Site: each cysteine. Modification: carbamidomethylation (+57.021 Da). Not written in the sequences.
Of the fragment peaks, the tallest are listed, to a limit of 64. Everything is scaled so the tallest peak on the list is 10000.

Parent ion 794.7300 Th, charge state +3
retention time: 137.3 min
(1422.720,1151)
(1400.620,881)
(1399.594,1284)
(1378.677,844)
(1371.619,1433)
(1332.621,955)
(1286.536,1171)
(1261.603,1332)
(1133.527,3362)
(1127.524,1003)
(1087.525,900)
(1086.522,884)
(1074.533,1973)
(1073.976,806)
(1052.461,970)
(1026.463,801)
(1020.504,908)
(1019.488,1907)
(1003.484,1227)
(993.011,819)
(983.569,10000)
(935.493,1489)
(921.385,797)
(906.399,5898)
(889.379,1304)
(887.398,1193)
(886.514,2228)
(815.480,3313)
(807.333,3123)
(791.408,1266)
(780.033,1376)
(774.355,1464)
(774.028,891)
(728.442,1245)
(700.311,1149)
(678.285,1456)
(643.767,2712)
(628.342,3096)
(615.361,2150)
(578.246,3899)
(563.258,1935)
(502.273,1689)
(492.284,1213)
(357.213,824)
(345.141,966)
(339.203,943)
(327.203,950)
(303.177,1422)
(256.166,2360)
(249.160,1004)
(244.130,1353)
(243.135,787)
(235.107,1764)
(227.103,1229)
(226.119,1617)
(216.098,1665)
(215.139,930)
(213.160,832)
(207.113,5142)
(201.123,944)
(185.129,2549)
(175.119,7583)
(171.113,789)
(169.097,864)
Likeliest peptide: SFYDGYRHEMLPASLIQAQR
Probability: 0.99
Close rivals: none
PTMs: none | Mass error: +4.0 ppm | Cleavages seen: 14 of 19 | Protein match: 6-phosphogluconate dehydrogenase, decarboxylating (PGD, P52209) | Position in protein: 428-447 | Organism: Homo sapiens | Neutral mass: 2381.168 Da | Order not shown by the fragments: S1-F2, G5-R7, H8-E9, Q17-A18
Assignments: 169.097 internal PA, 175.119 y1, 201.123 internal SL, 207.113 a2, 235.107 b2, 303.177 y2, 492.284 y9 2+, 502.273 y4, 578.246 b9 2+, 615.361 y5, 643.767 b10 2+, 700.311 b11 2+, 728.442 y6, 815.480 y7, 886.514 y8, 889.379 b7, 935.493 y16 2+, 983.569 y9, 993.011 y17 2+, 1074.533 y18 2+, 1286.536 b10, 1371.619 a11, 1399.594 b11

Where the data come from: Taxon: Homo sapiens. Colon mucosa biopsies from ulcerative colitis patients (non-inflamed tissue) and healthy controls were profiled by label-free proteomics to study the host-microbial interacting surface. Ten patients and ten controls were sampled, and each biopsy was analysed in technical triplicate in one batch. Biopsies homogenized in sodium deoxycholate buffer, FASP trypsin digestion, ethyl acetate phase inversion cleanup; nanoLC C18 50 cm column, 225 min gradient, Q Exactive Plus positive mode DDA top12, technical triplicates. The method of fragmentation was HCD.